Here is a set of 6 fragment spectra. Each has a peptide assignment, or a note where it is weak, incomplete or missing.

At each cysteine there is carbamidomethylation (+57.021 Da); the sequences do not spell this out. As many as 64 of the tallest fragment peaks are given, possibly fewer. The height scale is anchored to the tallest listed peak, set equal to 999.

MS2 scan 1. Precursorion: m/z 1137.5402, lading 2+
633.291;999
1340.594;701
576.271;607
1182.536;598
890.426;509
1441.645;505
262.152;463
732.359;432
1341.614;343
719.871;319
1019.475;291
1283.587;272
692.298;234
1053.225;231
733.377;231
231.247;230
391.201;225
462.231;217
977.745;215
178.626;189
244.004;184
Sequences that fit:
- ETSPQVKGEEMPAGKDQEASR 0.60
- something unlisted 0.40
Neutral mass: 2273.066 Da
Peak assignments:
262.152,y(2)
462.231,y(4)
890.426,y(8)
1441.645,b(14)

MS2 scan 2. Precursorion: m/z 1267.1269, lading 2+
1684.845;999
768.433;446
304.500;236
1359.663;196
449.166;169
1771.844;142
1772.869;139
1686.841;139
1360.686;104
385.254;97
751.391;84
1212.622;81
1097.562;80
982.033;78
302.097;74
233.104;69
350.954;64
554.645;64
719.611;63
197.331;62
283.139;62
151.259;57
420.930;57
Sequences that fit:
- VTFGEDLSPEVFDESLPANTPLR 0.60
- something unlisted 0.40
Neutral mass: 2532.239 Da
Peak assignments:
283.139,internal PAN
302.097,internal GED
385.254,y(3)
449.166,internal FGED
768.433,y(7)
1212.622,y(11)
1684.845,y(15)

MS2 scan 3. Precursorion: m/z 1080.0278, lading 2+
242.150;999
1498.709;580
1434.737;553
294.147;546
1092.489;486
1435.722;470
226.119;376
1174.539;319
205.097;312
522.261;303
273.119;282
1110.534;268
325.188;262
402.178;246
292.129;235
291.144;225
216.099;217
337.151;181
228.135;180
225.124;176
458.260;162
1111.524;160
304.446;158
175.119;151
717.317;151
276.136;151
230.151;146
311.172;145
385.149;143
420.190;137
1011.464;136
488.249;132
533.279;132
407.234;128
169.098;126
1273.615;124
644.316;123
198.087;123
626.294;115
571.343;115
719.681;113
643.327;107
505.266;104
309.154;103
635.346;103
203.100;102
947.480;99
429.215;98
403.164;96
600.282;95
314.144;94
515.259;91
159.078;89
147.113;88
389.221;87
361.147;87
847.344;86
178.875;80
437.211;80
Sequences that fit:
- LQFGSQPQVYNDFLDIM[Oxidation]K 0.99
Modifications: oxidation on M17
Elemental formula: C98H147N23O30S
Species: Homo sapiens
Neutral mass: 2158.041 Da
Peak assignments:
147.113,y(1)
225.124,b(2)-NH3
230.151,y(2)-CH4SO
242.150,b(2)
273.119,internal GSQ
276.136,y(2)-H2O
292.129,internal FGS
294.147,y(2)
325.188,internal PQV
389.221,b(3)
407.234,y(3)
420.190,internal QFGS
429.215,b(4)-NH3
458.260,y(4)-CH4SO
488.249,internal PQVY
515.259,b(5)-H2O
522.261,y(4)
533.279,b(5)
571.343,y(5)-CH4SO
635.346,y(5)
643.327,b(6)-H2O
644.316,b(6)-NH3
717.317,internal PQVYND
947.480,y(8)-CH4SO
1011.464,y(8)
1174.539,y(9)
1273.615,y(10)
1434.737,y(12)-CH4SO
1498.709,y(12)

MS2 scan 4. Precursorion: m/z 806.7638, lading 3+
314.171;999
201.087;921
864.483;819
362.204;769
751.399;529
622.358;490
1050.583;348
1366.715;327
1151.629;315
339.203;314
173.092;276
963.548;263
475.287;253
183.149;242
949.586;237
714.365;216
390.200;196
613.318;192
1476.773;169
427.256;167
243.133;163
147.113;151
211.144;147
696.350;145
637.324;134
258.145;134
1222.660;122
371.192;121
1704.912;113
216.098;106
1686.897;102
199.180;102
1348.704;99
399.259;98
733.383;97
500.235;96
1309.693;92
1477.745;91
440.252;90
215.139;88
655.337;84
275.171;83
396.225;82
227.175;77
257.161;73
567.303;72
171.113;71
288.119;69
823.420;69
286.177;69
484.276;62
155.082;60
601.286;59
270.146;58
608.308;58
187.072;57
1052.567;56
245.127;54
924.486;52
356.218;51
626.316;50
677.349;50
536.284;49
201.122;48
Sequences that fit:
- AELLGETPIQGSATSVLEFLSQK 0.99
Modifications: none
Elemental formula: C107H176N26O37
Species: Homo sapiens
Neutral mass: 2417.270 Da
Peak assignments:
147.113,y(1)
171.113,internal LG
173.092,a(2)
183.149,internal PI-CO
187.072,internal GE
199.180,internal LL-CO
201.087,b(2)
201.122,internal LS
211.144,internal PI
215.139,internal EL-CO
216.098,internal SQ
227.175,internal LL
243.133,internal EL
257.161,y(2)-H2O
258.145,y(2)-NH3
275.171,y(2)
286.177,a(3)
288.119,internal GET
314.171,b(3)
339.203,internal PIQ
356.218,internal ELL
362.204,y(3)
390.200,internal LEF
396.225,internal PIQG
399.259,a(4)
427.256,b(4)
440.252,internal TPIQ
475.287,y(4)
484.276,b(5)
613.318,b(6)
622.358,y(5)
696.350,b(7)-H2O
714.365,b(7)
733.383,y(6)-H2O
751.399,y(6)
864.483,y(7)
963.548,y(8)
1050.583,y(9)
1052.567,b(10)
1151.629,y(10)
1222.660,y(11)
1309.693,y(12)
1348.704,y(13)-H2O
1366.715,y(13)
1476.773,y(14)-H2O
1477.745,y(14)-NH3
1686.897,y(16)-H2O
1704.912,y(16)

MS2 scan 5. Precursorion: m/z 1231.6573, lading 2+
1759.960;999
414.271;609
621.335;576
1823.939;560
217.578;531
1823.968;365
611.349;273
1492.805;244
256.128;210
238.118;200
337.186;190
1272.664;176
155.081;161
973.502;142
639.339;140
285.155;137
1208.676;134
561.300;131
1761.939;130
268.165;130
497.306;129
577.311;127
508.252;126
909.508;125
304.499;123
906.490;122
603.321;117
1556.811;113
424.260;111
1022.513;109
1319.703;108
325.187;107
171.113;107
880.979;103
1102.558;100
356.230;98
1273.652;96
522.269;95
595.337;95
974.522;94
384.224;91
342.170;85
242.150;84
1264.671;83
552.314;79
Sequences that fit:
- GPTVGGGLPGIGVQGLEGNLQM[Oxidation]PGIK 0.90
Modifications: oxidation on M22
Elemental formula: C107H180N30O34S
Species: Homo sapiens
Neutral mass: 2461.300 Da
Peak assignments:
155.081,b(2)
238.118,b(3)-H2O
256.128,b(3)
268.165,internal GLP
285.155,internal GVQ
325.187,internal GGLP
337.186,b(4)-H2O
414.271,y(4)
497.306,y(5)-CH4SO
508.252,b(7)-H2O
552.314,internal PGIGVQ
561.300,y(5)
611.349,a(8)
621.335,b(8)-H2O
639.339,b(8)
906.490,b(11)
909.508,y(9)-CH4SO
973.502,y(9)
1102.558,y(10)
1272.664,y(12)
1492.805,y(15)-CH4SO
1556.811,y(15)
1759.960,y(18)-CH4SO
1823.968,y(18)

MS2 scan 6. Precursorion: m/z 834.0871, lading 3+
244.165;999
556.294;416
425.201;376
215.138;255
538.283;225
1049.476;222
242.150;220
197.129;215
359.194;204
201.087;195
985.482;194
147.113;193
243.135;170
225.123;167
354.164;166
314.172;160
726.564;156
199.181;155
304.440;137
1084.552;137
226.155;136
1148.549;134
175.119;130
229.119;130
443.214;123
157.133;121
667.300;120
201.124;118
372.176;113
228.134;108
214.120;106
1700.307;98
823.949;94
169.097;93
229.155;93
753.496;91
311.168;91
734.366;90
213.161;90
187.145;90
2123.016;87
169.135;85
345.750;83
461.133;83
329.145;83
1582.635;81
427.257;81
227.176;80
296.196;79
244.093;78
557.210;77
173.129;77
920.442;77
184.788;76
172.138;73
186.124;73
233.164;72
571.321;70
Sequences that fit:
- ELEALIQNLDNVVEDSM[Oxidation]LVDPK 0.90
Modifications: oxidation on M17
Elemental formula: C107H178N26O40S
Species: Homo sapiens
Neutral mass: 2499.239 Da
Peak assignments:
147.113,y(1)
186.124,internal NV-CO
199.181,internal LI-CO
201.087,internal EA
201.124,internal LD-CO
213.161,internal LV
214.120,internal NV
215.138,a(2)
225.123,b(2)-H2O
226.155,y(2)-H2O
227.176,internal LI
228.134,internal NL
229.119,internal LD
242.150,internal IQ
243.135,b(2)
244.165,y(2)
314.172,internal LEA
329.145,internal DNV
354.164,b(3)-H2O
359.194,y(3)
372.176,b(3)
425.201,b(4)-H2O
427.257,internal LEAL
443.214,b(4)
538.283,b(5)-H2O
556.294,b(5)
920.442,y(8)
985.482,y(9)-CH4SO
1049.476,y(9)
1084.552,y(10)-CH4SO
1148.549,y(10)

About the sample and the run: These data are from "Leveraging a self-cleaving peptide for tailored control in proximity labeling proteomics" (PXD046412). The analysed material came from Homo sapiens. The study tests a T2A self-cleaving peptide and a non-cleavable mutant as matched controls for TurboID proximity labeling, so that the protein of interest is present in both experimental and control setups. It is applied to find interactors of the glucocorticoid receptor and the SARS-CoV-2 nucleocapsid and NSP7 proteins in doxycycline-inducible human cells. Protease used: trypsin. Source instrument: Q Exactive HF. The peak lists were processed by MaxQuant, which moves fragments of known charge to their 1+ m/z.